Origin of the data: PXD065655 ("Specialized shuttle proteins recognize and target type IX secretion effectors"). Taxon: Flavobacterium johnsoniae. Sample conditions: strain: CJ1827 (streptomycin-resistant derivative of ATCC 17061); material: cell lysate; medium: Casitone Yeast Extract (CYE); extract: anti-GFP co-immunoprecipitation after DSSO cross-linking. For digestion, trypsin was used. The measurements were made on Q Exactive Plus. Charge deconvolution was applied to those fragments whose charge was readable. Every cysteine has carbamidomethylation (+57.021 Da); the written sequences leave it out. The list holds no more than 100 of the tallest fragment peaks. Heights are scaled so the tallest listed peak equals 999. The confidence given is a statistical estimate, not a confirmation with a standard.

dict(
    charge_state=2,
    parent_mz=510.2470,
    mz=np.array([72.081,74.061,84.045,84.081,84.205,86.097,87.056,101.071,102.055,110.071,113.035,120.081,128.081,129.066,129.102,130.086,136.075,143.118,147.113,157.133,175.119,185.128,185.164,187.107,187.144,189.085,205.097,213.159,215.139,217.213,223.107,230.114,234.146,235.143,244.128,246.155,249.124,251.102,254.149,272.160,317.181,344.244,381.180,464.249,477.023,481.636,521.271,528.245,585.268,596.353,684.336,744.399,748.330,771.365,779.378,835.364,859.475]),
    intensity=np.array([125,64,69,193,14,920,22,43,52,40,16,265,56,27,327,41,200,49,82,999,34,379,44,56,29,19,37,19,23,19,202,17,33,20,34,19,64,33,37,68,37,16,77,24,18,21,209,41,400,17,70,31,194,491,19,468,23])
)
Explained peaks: 147.113 y1; 234.146 y2; 381.180 y3; 528.245 y4; 585.268 y5; 748.330 y6; 835.364 y7; 185.128 b2; 272.160 b3; 129.102 y1-H2O; 130.086 y1-NH3; 317.181 y3-CH4SO; 464.249 y4-CH4SO; 521.271 y5-CH4SO; 684.336 y6-CH4SO; 771.365 y7-CH4SO; 254.149 b3-H2O; 157.133 a2; 205.097 GF internal; 223.107 SY-CO internal; 251.102 SY internal; 84.081 Imm-K-NH3; 86.097 Imm-L/I; 120.081 Imm-F; 136.075 Imm-Y
Rank 1: ALSYGFM[+15.9949]SK
Chance of being right: 0.99
Modified residues: oxidation on M7
Chemical formula: C46H70N10O14S
Calculated monoisotopic mass: 1018.4794 Da
Precursor error: +0.1 ppm
Intensity explained: 84%
Backbone bonds with an ion: 7 of 8
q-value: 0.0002
Precursor neutral mass: 1018.479 Da